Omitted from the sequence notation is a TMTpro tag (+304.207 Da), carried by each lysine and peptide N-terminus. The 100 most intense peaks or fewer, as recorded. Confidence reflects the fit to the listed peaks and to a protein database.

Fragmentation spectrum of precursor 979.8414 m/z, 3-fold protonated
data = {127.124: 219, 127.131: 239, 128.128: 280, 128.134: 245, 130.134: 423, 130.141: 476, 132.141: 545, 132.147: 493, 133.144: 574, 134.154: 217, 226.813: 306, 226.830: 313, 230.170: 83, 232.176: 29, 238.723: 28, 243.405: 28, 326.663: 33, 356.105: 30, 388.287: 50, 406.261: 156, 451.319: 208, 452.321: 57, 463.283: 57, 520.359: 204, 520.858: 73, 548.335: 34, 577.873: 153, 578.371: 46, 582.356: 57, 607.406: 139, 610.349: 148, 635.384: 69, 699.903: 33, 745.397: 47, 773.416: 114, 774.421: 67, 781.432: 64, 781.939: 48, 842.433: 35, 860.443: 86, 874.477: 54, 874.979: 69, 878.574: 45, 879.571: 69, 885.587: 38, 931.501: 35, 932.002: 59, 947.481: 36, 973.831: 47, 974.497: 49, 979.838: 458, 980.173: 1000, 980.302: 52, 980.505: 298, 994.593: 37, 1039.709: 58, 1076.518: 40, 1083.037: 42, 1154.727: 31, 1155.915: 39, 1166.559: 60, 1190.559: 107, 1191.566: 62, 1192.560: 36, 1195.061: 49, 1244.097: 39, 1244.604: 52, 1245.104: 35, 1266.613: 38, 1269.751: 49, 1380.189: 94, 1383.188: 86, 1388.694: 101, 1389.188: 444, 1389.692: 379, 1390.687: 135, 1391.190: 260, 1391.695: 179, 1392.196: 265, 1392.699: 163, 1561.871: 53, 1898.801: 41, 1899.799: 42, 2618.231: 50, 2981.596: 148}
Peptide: TGFYSSENWYEDDKGVK (almost certain, 99%)
Modified residues: only the fixed ones | Theoretical neutral mass: 2936.5014 Da | Precursor mass error: +0.3 ppm | Bonds covered: 15 of 16 | Taxon: Bdellovibrio bacteriovorus | Observed mass: 2936.502 Da
Peak annotations:
127.124,tag reporter
127.131,tag reporter
128.128,tag reporter
128.134,tag reporter
130.134,tag reporter
130.141,tag reporter
132.141,tag reporter
132.147,tag reporter
133.144,tag reporter
134.154,tag reporter
406.261,b1
451.319,y1
452.321,y1 M+1
463.283,b2
520.359,y4++
520.858,y4++ M+1
548.335,int(DK)
577.873,y5++
578.371,y5++ M+1
582.356,a3
607.406,y3
610.349,b3
635.384,y6++
699.903,y7++
773.416,b4
774.421,b4 M+1
781.432,y8++
781.939,y8++ M+1
842.433,b5-H2O
860.443,b5
874.477,y9++
874.979,y9++ M+1
931.501,y10++
932.002,y10++ M+1
947.481,b6
973.831,precursor-H2O+++
979.838,precursor+++
980.173,precursor+++ M+1
980.505,precursor+++ M+2
1039.709,y4
1076.518,b7
1083.037,y13++
1154.727,y5
1190.559,b8
1191.566,b8 M+1
1192.560,b8 M+2
1244.097,b16++
1244.604,b16++ M+1
1245.104,b16++ M+2
1266.613,y16++
1269.751,y6
1561.871,y8
1898.801,b13
1899.799,b13 M+1

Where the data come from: The sample analysed here came from Bdellovibrio bacteriovorus HD100. Conditions of this sample: strain: HD100 and K-12 MG1655; material: cell pellet; genotype: wild type; medium: Ca/HEPES buffer. Digested with trypsin. Spectrometer: Orbitrap Fusion Lumos.